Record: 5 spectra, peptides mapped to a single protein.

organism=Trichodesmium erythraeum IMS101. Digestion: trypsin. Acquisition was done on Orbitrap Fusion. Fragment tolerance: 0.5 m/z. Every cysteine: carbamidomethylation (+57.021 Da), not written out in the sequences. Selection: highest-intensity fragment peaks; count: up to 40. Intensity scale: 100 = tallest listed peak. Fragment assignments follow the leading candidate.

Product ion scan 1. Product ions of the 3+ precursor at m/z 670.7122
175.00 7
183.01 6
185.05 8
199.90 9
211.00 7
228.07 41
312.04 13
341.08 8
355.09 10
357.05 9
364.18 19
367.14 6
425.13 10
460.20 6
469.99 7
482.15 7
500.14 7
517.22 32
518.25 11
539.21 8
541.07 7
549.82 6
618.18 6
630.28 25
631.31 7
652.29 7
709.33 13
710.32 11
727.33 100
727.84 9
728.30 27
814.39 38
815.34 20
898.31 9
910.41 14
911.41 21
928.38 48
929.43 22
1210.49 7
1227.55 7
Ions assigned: 175.00 (y1), 460.20 (y4), 517.22 (y5), 630.28 (y6), 727.33 (y7), 364.18 (y7^2), 814.39 (y8), 928.38 (y9), 1227.55 (y12), 727.84 (y14^2), 228.07 (b2), 341.08 (b3), 898.31 (b8), 500.14 (y5-NH3), 709.33 (y7-H2O), 910.41 (y9-H2O), 911.41 (y9-NH3), 1210.49 (y12-NH3), 211.00 (b2-NH3), 539.21 (b5-H2O), 652.29 (b6-H2O), 199.90 (a2), 355.09 (y3-H2O or y7-H2O^2), 518.25 (y5 13C), 631.31 (y6 13C), 815.34 (y8 13C), 929.43 (y9 13C)
Leading candidate: INIESLLDALNSPLGSVVR (confidence 99%)

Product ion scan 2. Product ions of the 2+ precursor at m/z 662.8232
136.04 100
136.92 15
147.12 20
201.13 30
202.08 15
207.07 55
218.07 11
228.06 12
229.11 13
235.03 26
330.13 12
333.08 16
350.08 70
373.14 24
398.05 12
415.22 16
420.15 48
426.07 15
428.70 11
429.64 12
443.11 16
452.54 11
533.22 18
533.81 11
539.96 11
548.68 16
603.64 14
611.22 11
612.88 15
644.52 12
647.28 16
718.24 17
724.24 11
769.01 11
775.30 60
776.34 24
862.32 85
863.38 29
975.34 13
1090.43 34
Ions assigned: 147.12 (y1), 218.07 (y2), 333.08 (y3), 420.15 (y4), 533.22 (y5), 647.28 (y6), 718.24 (y7), 775.30 (y8), 862.32 (y9), 1090.43 (y11), 235.03 (b2), 350.08 (b3), 201.13 (y2-NH3), 207.07 (a2), 975.34 (b10-NH3 or y10), 776.34 (y8 13C), 863.38 (y9 13C)
Leading candidate: YADLSGANLSDAK (confidence 99%)

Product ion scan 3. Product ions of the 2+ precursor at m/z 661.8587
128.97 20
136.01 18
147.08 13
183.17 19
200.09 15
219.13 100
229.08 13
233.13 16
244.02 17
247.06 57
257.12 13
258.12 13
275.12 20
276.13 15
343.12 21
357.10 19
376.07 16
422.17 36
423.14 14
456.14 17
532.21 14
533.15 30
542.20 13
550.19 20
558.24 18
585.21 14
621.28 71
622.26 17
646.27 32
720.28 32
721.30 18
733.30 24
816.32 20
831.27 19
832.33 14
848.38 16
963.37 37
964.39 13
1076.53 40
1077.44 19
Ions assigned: 147.08 (y1), 275.12 (y2), 422.17 (y3), 550.19 (y4), 621.28 (y5), 720.28 (y6), 848.38 (y7), 963.37 (y8), 1076.53 (y9), 247.06 (b2), 257.12 (y2-H2O), 258.12 (y2-NH3), 532.21 (y4-H2O), 533.15 (y4-NH3), 229.08 (b2-H2O), 585.21 (b5-H2O), 219.13 (a2), 423.14 (y3 13C), 622.26 (y5 13C), 721.30 (y6 13C), 964.39 (y8 13C), 1077.44 (y9 13C)
Leading candidate: VFLDQVAQFQK (confidence 99%)

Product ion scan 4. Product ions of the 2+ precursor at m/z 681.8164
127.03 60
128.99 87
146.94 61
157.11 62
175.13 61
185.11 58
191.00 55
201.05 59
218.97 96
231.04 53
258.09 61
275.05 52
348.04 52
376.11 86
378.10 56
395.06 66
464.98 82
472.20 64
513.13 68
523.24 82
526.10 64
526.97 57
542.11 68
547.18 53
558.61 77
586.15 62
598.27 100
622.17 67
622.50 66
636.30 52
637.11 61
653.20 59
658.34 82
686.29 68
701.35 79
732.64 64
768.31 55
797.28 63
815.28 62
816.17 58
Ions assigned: 146.94 (y1), 275.05 (y2), 376.11 (y3), 523.24 (y4), 686.29 (y5), 815.28 (y6), 218.97 (b2), 348.04 (b3), 128.99 (y1-H2O), 191.00 (a2)
Leading candidate: M[Oxidation]AESLEYFTQK (confidence 99%)

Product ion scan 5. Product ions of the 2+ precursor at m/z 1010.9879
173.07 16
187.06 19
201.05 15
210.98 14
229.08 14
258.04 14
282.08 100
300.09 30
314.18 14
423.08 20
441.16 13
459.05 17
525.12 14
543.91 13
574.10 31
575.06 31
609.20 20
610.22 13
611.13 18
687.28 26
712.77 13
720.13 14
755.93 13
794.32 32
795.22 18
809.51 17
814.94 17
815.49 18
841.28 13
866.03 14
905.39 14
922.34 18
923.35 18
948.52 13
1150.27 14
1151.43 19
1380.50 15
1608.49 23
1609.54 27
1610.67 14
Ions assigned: 423.08 (y3), 609.20 (y4), 794.32 (y6), 922.34 (y7), 1380.50 (y11), 1608.49 (y13), 187.06 (b2), 300.09 (b3), 258.04 (y2-H2O), 905.39 (y7-NH3), 282.08 (b3-H2O), 795.22 (y6 13C), 1609.54 (y13 13C)
Leading candidate: VSILPMDDDIQGQWFEK (confidence 99%)

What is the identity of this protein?
Pentapeptide repeat (Tery_0271, Q119S0).

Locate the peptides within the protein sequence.
INIESLLDALNSPLGSVVR (51-69), VFLDQVAQFQK (412-422), VSILPMDDDIQGQWFEK (457-473), MAESLEYFTQK (657-667), YADLSGANLSDAK (889-901).

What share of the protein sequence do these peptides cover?
7% coverage, from 71 of 1033 residues.